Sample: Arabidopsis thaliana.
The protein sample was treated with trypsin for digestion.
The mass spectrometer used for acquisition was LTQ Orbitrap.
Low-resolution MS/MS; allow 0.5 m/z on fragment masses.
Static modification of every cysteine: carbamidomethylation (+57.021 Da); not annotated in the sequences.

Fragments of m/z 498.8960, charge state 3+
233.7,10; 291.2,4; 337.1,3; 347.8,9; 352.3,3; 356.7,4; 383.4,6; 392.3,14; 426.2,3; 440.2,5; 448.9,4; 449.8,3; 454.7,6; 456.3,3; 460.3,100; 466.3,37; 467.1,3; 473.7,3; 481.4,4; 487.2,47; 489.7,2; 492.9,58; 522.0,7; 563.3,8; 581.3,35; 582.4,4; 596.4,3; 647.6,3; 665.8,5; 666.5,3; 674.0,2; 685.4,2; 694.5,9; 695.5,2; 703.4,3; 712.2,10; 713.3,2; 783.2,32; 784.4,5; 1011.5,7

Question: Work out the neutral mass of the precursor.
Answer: Multiplying (m/z − 1.00728) by 3 gives a neutral mass of 1493.666 Da.

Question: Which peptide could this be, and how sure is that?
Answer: {"ERS[Phospho]YNALDYRK": "secure, 98%"}

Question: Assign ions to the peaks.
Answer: 492.9 = precursor-H2O³⁺ | 581.3 = y4 | 783.2 = b6-H2O | 392.3 = b6-H2O²⁺ | 712.2 = b5-H2O | 233.7 = y3²⁺ | 694.5 = y5 | 347.8 = y5²⁺ | 563.3 = y4-H2O | 522.0 = y8²⁺ | 1011.5 = b8-H2O | 383.4 = y6²⁺ | 784.4 = b6-H2O M+1 | 440.2 = y7²⁺ | 582.4 = y4 M+1 | 291.2 = y4²⁺ | 703.4 = b6-H3PO4 | 352.3 = b6-H3PO4²⁺ | 713.3 = b5-H2O M+1 | 695.5 = y5 M+1

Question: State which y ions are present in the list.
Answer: y3, y4, y5, y6, y7 and y8.